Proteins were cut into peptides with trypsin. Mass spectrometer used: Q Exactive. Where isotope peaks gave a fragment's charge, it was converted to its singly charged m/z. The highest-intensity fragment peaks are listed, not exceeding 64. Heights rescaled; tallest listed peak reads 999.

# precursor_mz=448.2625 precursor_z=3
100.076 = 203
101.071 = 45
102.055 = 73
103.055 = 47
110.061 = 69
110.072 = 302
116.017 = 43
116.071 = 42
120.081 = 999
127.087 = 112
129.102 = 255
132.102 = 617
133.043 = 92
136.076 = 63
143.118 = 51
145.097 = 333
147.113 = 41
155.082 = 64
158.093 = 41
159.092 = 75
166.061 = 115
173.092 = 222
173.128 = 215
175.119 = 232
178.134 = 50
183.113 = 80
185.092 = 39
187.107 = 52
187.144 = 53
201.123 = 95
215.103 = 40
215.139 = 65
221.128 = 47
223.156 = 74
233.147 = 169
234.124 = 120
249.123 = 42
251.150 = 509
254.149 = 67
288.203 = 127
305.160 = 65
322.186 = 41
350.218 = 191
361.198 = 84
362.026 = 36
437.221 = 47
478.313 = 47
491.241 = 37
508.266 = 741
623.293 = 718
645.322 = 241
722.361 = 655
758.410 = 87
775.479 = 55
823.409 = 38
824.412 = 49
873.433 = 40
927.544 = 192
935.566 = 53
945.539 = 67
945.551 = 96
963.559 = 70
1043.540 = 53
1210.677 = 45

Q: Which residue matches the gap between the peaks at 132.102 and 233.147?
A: The observed gap, 101.045, agrees with the residue mass of threonine (T), 101.048.

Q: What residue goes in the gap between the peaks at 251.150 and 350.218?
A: Peak-to-peak difference 99.068; matches valine (V), residue mass 99.068.

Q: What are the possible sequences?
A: {"LHVKPSISTFTL": "99%"}

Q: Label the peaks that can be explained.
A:
- immonium H, 110.072
- immonium F, 120.081
- y1, 132.102
- y2-H2O, 215.139
- a2, 223.156
- y2, 233.147
- b2, 251.150
- b3, 350.218
- b4, 478.313
- b7, 775.479
- a9, 935.566
- b9-H2O, 945.551
- b9, 963.559